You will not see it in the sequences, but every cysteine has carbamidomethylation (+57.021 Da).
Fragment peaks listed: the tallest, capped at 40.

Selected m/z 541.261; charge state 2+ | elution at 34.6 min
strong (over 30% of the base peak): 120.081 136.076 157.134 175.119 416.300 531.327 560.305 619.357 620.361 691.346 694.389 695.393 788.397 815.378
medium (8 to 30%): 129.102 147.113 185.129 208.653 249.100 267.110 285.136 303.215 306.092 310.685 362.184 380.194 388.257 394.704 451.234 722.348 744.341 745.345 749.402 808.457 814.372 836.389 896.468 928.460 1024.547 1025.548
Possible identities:
1. M[+15.9949]GFE[-18.0106]PLAYR 35%
2. another sequence or form 65%
Fragment annotation: imm. F at 120.081; imm. Y at 136.076; y1 at 175.119; y5 at 619.357; b7 at 744.341

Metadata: Species of origin: Mus musculus. Conditions of this sample: material: liver; extract: carbamyl-lysine peptide immunoenrichment. Digestion enzyme: trypsin. Instrument used: Orbitrap Fusion Lumos. Fragmentation used: HCD.